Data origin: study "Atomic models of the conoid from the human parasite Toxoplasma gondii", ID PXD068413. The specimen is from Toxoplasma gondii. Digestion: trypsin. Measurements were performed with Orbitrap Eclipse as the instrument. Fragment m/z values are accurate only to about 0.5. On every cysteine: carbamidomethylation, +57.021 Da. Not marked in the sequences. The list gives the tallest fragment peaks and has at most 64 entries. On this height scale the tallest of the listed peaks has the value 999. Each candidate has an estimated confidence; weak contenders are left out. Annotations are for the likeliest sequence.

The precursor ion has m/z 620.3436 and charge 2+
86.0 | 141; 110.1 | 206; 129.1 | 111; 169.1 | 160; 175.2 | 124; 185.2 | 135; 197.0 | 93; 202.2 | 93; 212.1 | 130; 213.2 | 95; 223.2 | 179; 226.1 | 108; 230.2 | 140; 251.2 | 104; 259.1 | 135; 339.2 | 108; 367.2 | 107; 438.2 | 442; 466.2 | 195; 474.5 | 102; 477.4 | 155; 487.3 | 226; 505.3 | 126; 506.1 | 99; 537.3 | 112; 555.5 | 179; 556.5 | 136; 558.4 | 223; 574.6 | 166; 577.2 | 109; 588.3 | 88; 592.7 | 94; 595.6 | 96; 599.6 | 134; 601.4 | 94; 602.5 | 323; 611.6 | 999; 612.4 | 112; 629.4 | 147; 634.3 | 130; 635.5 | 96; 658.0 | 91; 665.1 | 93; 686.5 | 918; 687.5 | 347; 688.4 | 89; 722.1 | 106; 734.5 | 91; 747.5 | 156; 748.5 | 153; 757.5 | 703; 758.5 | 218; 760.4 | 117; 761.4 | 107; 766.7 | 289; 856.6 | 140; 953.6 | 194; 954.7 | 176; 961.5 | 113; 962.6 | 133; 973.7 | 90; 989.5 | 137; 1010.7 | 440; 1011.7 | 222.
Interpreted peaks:
  175.2 y1
  202.2 a2
  212.1 b2-H2O
  230.2 b2
  367.2 b4-NH3
  466.2 b5-NH3
  477.4 y11++
  487.3 y5
  537.3 b6-NH3
  558.4 y6
  611.6 precursor-H2O++
  629.4 y7
  686.5 y8
  687.5 y8 isotope
  757.5 y9
  758.5 y9 isotope
  856.6 y10
  953.6 y11
  1010.7 y12
  1011.7 y12 isotope
Matches:
  QTGPVAGAAAVAAR - firm
Elemental formula: C52H90N18O17; Share of listed intensity explained: 49%; Bonds covered: 9 of 13; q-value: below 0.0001; From protein: Uncharacterized protein (TGME49_263540, S8F898); Protein's organism: Toxoplasma gondii; Stretches of unproven order: Q1-T2, A10-A13